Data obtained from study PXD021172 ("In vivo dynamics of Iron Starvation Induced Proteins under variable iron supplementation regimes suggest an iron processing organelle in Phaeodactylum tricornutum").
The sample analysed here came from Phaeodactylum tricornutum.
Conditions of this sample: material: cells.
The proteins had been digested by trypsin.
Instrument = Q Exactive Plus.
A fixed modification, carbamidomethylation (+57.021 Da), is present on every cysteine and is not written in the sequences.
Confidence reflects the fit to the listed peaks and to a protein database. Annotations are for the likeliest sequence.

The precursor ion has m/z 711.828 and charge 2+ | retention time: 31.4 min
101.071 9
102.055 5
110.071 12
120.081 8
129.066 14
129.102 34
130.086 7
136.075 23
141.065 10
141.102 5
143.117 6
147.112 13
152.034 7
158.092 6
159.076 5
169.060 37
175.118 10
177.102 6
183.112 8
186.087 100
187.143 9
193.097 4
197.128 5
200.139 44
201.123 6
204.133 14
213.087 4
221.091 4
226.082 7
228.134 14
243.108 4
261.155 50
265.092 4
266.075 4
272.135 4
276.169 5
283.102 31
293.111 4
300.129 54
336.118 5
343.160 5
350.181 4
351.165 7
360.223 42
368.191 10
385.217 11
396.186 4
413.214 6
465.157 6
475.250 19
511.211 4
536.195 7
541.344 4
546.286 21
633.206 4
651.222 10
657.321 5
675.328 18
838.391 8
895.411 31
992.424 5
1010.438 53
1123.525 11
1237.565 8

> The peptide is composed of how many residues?
Number of residues: 14.

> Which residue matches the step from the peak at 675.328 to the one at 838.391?
A gap of 163.063 fits tyrosine (Y), residue mass 163.063.

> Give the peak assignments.
y1+ +K 147.112; y2+ +G 204.133; y3+ +G 261.155; y4+ +V 360.223; y5+ +D 475.250; y6+ +A 546.286; y7+ +E 675.328; y8+ +Y 838.391; y9+ +G 895.411; y10+ +D 1010.438; y11+ +I 1123.525; y12+ +N 1237.565; b2+ +GQ 186.087; b3+ +N 300.129; b4+ +I 413.214; y1-H2O+ 129.102; y1-NH3+ 130.086; y7-H2O+ 657.321; y10-H2O+ 992.424; b2-NH3+ 169.060; b3-NH3+ 283.102; b4-NH3+ 396.186; b5-NH3+ 511.211; a2+ 158.092; a3+ 272.135; a4+ 385.217; int(GY-CO) 193.097; int(NI-CO) 200.139; int(GY) 221.091; int(NI) 228.134; int(QN) 243.108; int(YE) 293.111; int(DGY) 336.118; int(NID) 343.160; int(DGYE) 465.157; Q immonium 101.071; E immonium 102.055; Y immonium 136.075

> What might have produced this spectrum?
#1 GQNIDGYEADVGGK (0.99)

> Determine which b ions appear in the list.
b2, b3 and b4.

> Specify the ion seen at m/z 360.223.
It is y4+ at m/z 360.223: the last 4 residues (VGGK), charge 1+.

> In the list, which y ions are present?
y1, y2, y3, y4, y5, y6, y7, y8, y9, y10, y11 and y12.

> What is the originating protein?
Uncharacterized protein (PHATRDRAFT_44725, B7FVF0), residues 123 to 136.